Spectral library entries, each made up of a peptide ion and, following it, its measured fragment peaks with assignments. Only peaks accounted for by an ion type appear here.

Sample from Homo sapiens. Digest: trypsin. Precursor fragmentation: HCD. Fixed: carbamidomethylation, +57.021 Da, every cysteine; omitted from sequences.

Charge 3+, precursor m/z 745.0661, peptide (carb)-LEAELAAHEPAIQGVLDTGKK
> mass=101.072, height=132 "Imm-Q"
> mass=102.056, height=153 "Imm-E"
> mass=110.072, height=208 "Imm-H"
> mass=129.103, height=999 "a(1)"
> mass=130.087, height=151 "y(1)-NH3"
> mass=147.113, height=319 "y(1)"
> mass=157.098, height=629 "b(1)"
> mass=169.098, height=117 "internal PA"
> mass=185.129, height=136 "internal LA"
> mass=215.140, height=181 "internal EL-CO"
> mass=242.150, height=118 "internal IQ"
> mass=243.135, height=225 "internal EL"
> mass=258.145, height=176 "a(2)"
> mass=286.140, height=420 "b(2)"
> mass=315.203, height=265 "y(3)-NH3"
> mass=357.177, height=284 "b(3)"
> mass=409.184, height=109 "internal AAHE"
> mass=433.278, height=259 "y(4)"
> mass=486.220, height=219 "b(4)"
> mass=548.306, height=130 "y(5)"
> mass=661.390, height=234 "y(6)"
> mass=737.377, height=120 "b(14)²⁺"
> mass=746.911, height=119 "y(14)²⁺"
> mass=817.480, height=627 "y(8)"
> mass=817.947, height=192 "y(16)²⁺"
> mass=874.490, height=212 "y(17)²⁺"
> mass=928.513, height=203 "y(9)-NH3"
> mass=939.018, height=128 "y(18)²⁺"
> mass=945.537, height=286 "y(9)"
> mass=974.533, height=377 "y(19)²⁺"
> mass=1007.482, height=232 "b(9)"
> mass=1039.053, height=186 "y(20)²⁺"
> mass=1039.554, height=279 "y(20)²⁺ M+1"
> mass=1175.574, height=331 "b(11)"
> mass=1226.713, height=338 "y(12)"
Estimated probability: 99%

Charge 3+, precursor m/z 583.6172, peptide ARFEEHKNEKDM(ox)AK
> mass=129.102, height=999 "y(1)-H2O"
> mass=130.086, height=243 "y(1)-NH3"
> mass=147.113, height=308 "y(1)"
> mass=211.119, height=141 "b(2)-NH3"
> mass=218.150, height=141 "y(2)"
> mass=228.145, height=83 "b(2)"
> mass=266.160, height=63 "internal HK"
> mass=301.187, height=162 "y(3)-CH4SO"
> mass=365.185, height=174 "y(3)"
> mass=385.682, height=153 "b(6)²⁺"
> mass=416.214, height=113 "y(4)-CH4SO"
> mass=449.730, height=980 "b(7)²⁺"
> mass=458.247, height=108 "y(8)-CH4SO²⁺"
> mass=476.263, height=59 "a(4)"
> mass=480.211, height=126 "y(4)"
> mass=487.212, height=65 "internal NEKD"
> mass=490.247, height=175 "y(8)²⁺"
> mass=497.746, height=69 "b(8)-H2O²⁺"
> mass=498.239, height=106 "b(8)-NH3²⁺"
> mass=504.255, height=335 "b(4)"
> mass=506.751, height=229 "b(8)²⁺"
> mass=526.777, height=83 "y(9)-CH4SO²⁺"
> mass=544.308, height=102 "y(5)-CH4SO"
> mass=558.776, height=100 "y(9)²⁺"
> mass=562.285, height=898 "parent-CH4SO³⁺"
> mass=571.272, height=132 "b(9)²⁺"
> mass=577.614, height=133 "parent-H2O³⁺"
> mass=577.944, height=262 "parent-NH3³⁺"
> mass=605.303, height=224 "a(5)"
> mass=608.307, height=107 "y(5)"
> mass=633.299, height=823 "b(5)"
> mass=635.319, height=104 "b(10)²⁺"
> mass=673.349, height=128 "y(6)-CH4SO"
> mass=683.829, height=131 "b(11)-H2O²⁺"
> mass=684.327, height=136 "b(11)-H2O²⁺ M+1"
> mass=692.833, height=188 "b(11)²⁺"
> mass=737.350, height=141 "y(6)"
> mass=742.362, height=261 "a(6)"
> mass=761.358, height=73 "y(12)²⁺"
> mass=770.359, height=815 "b(6)"
> mass=787.391, height=514 "y(7)-CH4SO"
> mass=834.368, height=59 "y(7)-NH3"
> mass=851.394, height=382 "y(7)"
> mass=898.451, height=141 "b(7)"
> mass=915.487, height=128 "y(8)-CH4SO"
> mass=979.484, height=100 "y(8)"
Estimated probability: 99%

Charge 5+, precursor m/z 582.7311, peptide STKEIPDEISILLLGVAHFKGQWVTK
> mass=129.103, height=153 "y(1)-H2O"
> mass=147.113, height=45 "y(1)"
> mass=173.129, height=631 "internal IS-CO"
> mass=199.181, height=428 "internal IL-CO"
> mass=201.124, height=345 "internal IS"
> mass=213.087, height=159 "internal PD"
> mass=227.176, height=293 "internal IL"
> mass=230.150, height=56 "y(2)-H2O"
> mass=245.077, height=50 "internal DE"
> mass=248.161, height=197 "y(2)"
> mass=296.197, height=84 "internal ISI-H2O"
> mass=314.208, height=275 "internal ISI"
> mass=317.183, height=47 "b(3)"
> mass=340.260, height=51 "internal ILL"
> mass=342.130, height=209 "internal PDE"
> mass=347.230, height=53 "y(3)"
> mass=371.229, height=65 "internal KEI"
> mass=427.292, height=100 "internal ISIL"
> mass=428.215, height=89 "b(4)-H2O"
> mass=446.225, height=163 "b(4)"
> mass=450.720, height=92 "b(8)²⁺"
> mass=455.213, height=83 "internal EIPD"
> mass=490.946, height=87 "y(13)³⁺"
> mass=531.315, height=70 "a(5)"
> mass=533.314, height=55 "y(4)"
> mass=541.299, height=95 "b(5)-H2O"
> mass=541.775, height=62 "b(10)-H2O²⁺"
> mass=550.777, height=39 "b(10)²⁺"
> mass=559.310, height=481 "b(5)"
> mass=565.810, height=146 "y(9)²⁺"
> mass=601.329, height=167 "y(10)²⁺"
> mass=650.862, height=87 "y(11)²⁺"
> mass=679.374, height=963 "y(12)²⁺"
> mass=718.391, height=141 "y(6)"
> mass=735.915, height=999 "y(13)²⁺"
> mass=771.389, height=144 "b(7)"
> mass=792.457, height=616 "y(14)²⁺"
> mass=846.486, height=113 "y(7)"
> mass=848.999, height=522 "y(15)²⁺"
> mass=872.437, height=43 "a(8)"
> mass=882.419, height=79 "b(8)-H2O"
> mass=900.432, height=599 "b(8)"
> mass=949.056, height=75 "y(17)²⁺"
> mass=993.552, height=135 "y(8)"
> mass=1082.539, height=84 "b(10)-H2O"
> mass=1100.550, height=41 "b(10)"
> mass=1130.609, height=84 "y(9)"
> mass=1201.651, height=69 "y(10)"
Estimated probability: 99%

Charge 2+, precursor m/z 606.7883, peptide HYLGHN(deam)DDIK
> mass=101.108, height=75 "Imm-K"
> mass=110.071, height=999 "Imm-H"
> mass=129.102, height=793 "y(1)-H2O"
> mass=130.086, height=294 "y(1)-NH3"
> mass=136.075, height=675 "Imm-Y"
> mass=147.113, height=736 "y(1)"
> mass=260.197, height=483 "y(2)"
> mass=273.133, height=455 "a(2)"
> mass=301.130, height=671 "b(2)"
> mass=396.201, height=142 "b(3)-H2O"
> mass=477.191, height=423 "b(8)²⁺"
> mass=799.361, height=253 "y(7)"
> mass=912.438, height=405 "y(8)"
> mass=953.375, height=294 "b(8)"
> mass=1075.503, height=111 "y(9)"
Estimated probability: 99%

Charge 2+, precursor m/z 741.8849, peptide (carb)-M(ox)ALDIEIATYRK
> mass=129.102, height=35 "y(1)-H2O"
> mass=136.075, height=30 "Imm-Y"
> mass=157.133, height=29 "internal AL-CO"
> mass=163.053, height=57 "a(1)"
> mass=185.128, height=27 "internal AL"
> mass=191.048, height=754 "b(1)"
> mass=198.087, height=75 "b(2)-CH4SO"
> mass=201.123, height=60 "internal LD-CO"
> mass=229.117, height=59 "internal LD"
> mass=243.133, height=37 "internal IE"
> mass=262.084, height=872 "b(2)"
> mass=300.154, height=77 "internal ALD"
> mass=303.213, height=53 "y(2)"
> mass=311.171, height=32 "b(3)-CH4SO"
> mass=347.172, height=63 "a(3)"
> mass=358.160, height=44 "internal DIE"
> mass=375.168, height=100 "b(3)"
> mass=426.197, height=52 "b(4)-CH4SO"
> mass=466.275, height=97 "y(3)"
> mass=471.243, height=54 "internal LDIE"
> mass=490.194, height=181 "b(4)"
> mass=497.287, height=65 "y(8)²⁺"
> mass=550.295, height=55 "y(4)-NH3"
> mass=567.323, height=171 "y(4)"
> mass=603.278, height=27 "b(5)"
> mass=621.334, height=61 "y(5)-NH3"
> mass=638.359, height=539 "y(5)"
> mass=709.880, height=48 "parent-CH4SO²⁺"
> mass=733.431, height=33 "y(6)-H2O"
> mass=751.443, height=573 "y(6)"
> mass=862.472, height=66 "y(7)-H2O"
> mass=880.485, height=908 "y(7)"
> mass=975.559, height=28 "y(8)-H2O"
> mass=976.537, height=39 "y(8)-NH3"
> mass=993.568, height=604 "y(8)"
> mass=1090.588, height=56 "y(9)-H2O"
> mass=1091.568, height=54 "y(9)-NH3"
> mass=1108.595, height=999 "y(9)"
> mass=1221.679, height=327 "y(10)"
> mass=1274.698, height=29 "y(11)-H2O"
> mass=1292.716, height=365 "y(11)"
Estimated probability: 99%